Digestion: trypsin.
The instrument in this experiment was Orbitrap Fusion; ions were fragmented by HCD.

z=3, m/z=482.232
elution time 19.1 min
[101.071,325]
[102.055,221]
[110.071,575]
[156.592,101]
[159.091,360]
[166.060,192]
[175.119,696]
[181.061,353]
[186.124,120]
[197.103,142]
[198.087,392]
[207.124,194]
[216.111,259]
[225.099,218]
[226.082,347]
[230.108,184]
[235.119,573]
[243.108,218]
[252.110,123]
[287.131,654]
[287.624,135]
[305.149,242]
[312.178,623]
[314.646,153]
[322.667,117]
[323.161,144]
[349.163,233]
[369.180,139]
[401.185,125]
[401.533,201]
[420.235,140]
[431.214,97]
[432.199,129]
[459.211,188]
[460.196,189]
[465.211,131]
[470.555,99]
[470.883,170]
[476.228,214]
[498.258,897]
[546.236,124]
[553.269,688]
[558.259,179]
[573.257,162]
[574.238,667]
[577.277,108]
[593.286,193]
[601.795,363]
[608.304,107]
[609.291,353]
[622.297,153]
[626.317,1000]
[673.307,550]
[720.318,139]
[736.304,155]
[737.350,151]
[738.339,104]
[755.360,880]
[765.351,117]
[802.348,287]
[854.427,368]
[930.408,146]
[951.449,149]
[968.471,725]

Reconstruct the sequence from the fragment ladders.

The 3+ precursor at m/z 482.232 corresponds to a neutral mass of 1443.674 Da.

y ladder as read from the C-terminus, with water plus a proton (19.018) as the base:
y1 175.119: +156.101 = R
y2 312.178: +137.059 = H
y3 498.258: +186.080 = W
y4 626.317: +128.059 = Q
y5 755.360: +129.043 = E
y6 854.427: +99.067 = V
y7 968.471: +114.044 = N
MH+ minus the last y ion: 476.21 = an unresolved gap

Result: (476.21 Da)NVEQWHR, incomplete where a mass is shown.

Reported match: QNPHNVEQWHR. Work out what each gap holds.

QNPH accounts for the 476.21 gap (calc. 476.213).
Peptide mass: 1443.676 Da (calculated).

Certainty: 99%
Peak labels: 175.12 -> y1 | 312.18 -> y2 | 156.59 -> y2++ | 498.26 -> y3 | 626.32 -> y4 | 755.36 -> y5 | 854.43 -> y6 | 968.47 -> y7 | 553.27 -> y8++ | 601.80 -> y9++ | 401.53 -> y9+++ | 243.11 -> b2 | 608.30 -> y4-H2O | 609.29 -> y4-NH3 | 305.15 -> y4-NH3++ | 737.35 -> y5-H2O | 738.34 -> y5-NH3 | 369.18 -> y5-H2O++ | 951.45 -> y7-NH3 | 593.29 -> y9-NH3++ | 225.10 -> b2-H2O | 226.08 -> b2-NH3 | 459.21 -> b4-H2O | 460.20 -> b4-NH3 | 230.11 -> b4-H2O++ | 573.26 -> b5-H2O | 574.24 -> b5-NH3 | 287.13 -> b5-H2O++ | 287.62 -> b5-NH3++ | 673.31 -> b6-NH3 | 802.35 -> b7-NH3 | 401.19 -> b7-H2O++ | 930.41 -> b8-NH3 | 465.21 -> b8-H2O++ | 558.26 -> b9-H2O++ | 101.07 -> a1 | 476.23 -> parent-H2O+++ | 207.12 -> internal PH-CO | 235.12 -> internal PH | 252.11 -> internal HN | 349.16 -> internal NPH | 577.28 -> internal PHNVE | 102.06 -> Imm-E | 110.07 -> Imm-H | 159.09 -> Imm-W